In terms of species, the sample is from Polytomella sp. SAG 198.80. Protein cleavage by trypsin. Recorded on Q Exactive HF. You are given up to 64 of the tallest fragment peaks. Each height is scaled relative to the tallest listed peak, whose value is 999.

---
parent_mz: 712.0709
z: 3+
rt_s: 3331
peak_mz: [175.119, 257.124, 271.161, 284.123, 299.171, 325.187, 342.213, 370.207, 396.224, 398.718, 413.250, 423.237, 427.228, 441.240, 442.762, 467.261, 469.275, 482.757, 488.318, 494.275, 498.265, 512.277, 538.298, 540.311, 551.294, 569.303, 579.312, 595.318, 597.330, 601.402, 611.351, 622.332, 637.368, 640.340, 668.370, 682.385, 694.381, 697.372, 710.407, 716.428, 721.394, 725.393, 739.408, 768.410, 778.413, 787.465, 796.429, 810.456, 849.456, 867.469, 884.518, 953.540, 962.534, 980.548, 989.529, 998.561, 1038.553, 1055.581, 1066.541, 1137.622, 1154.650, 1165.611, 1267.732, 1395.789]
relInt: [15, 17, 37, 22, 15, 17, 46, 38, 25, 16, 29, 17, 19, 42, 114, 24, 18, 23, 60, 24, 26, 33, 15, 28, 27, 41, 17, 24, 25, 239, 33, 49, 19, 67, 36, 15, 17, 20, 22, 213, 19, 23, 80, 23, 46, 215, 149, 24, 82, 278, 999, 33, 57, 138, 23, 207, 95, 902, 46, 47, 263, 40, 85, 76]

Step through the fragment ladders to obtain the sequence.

The precursor at m/z 712.0709 with charge 3+ has a neutral mass of 2133.191 Da.

The y-ion series, read from the C-terminus, with a start of 19.018 (water plus a proton):
y1 175.119: +156.101 = R
y 488.318: +313.199 = a gap of unknown composition
y 601.402: +113.084 = L/I
y 716.428: +115.026 = D
y 787.465: +71.037 = A
y 884.518: +97.053 = P
y 998.561: +114.043 = N
y 1055.581: +57.020 = G
y 1154.650: +99.069 = V
y 1267.732: +113.082 = L/I
y 1395.789: +128.057 = possibly Q, or A + G
The whole peptide (MH+) lies 738.41 above the last y ion, matching a gap of unknown composition

Reading the b ions from the N-terminus, with a proton (1.007) as the start:
b 257.124: +256.117 = a mass that would fit Q + Q
b 370.207: +113.083 = L/I
b 441.240: +71.033 = A
b 512.277: +71.037 = A
b 569.303: +57.026 = G
b 640.340: +71.037 = A
b 739.408: +99.068 = V
b 796.429: +57.021 = G
b 867.469: +71.040 = A
b 980.548: +113.079 = L/I

These singly charged ions give only part of the sequence: [256.117 Da]LAAGAVGALVGNPADL[313.199 Da]R. Each L may be isoleucine.

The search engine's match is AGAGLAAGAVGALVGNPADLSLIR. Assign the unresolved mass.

Gap 256.117 -> AGAG (256.117)
Gap 313.199 -> SLI (313.200)
Peptide mass: 2133.191 Da (calculated).

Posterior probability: 99%
Marked peaks:
- 175.12: y1
- 257.12: b4
- 284.12: internal-PAD
- 299.17: internal-GAGL
- 342.21: a5
- 370.21: b5
- 413.25: a6
- 423.24: b6-H2O
- 441.24: b6
- 442.76: y8^2+
- 488.32: y4
- 494.28: b7-H2O
- 512.28: b7
- 551.29: b8-H2O
- 569.30: b8
- 601.40: y5
- 622.33: b9-H2O
- 640.34: b9
- 716.43: y6
- 721.39: b10-H2O
- 739.41: b10
- 778.41: b11-H2O
- 787.47: y7
- 796.43: b11
- 849.46: b12-H2O
- 867.47: b12
- 884.52: y8
- 962.53: b13-H2O
- 980.55: b13
- 998.56: y9
- 1038.55: y10-NH3
- 1055.58: y10
- 1137.62: y11-NH3
- 1154.65: y11
- 1267.73: y12
- 1395.79: y14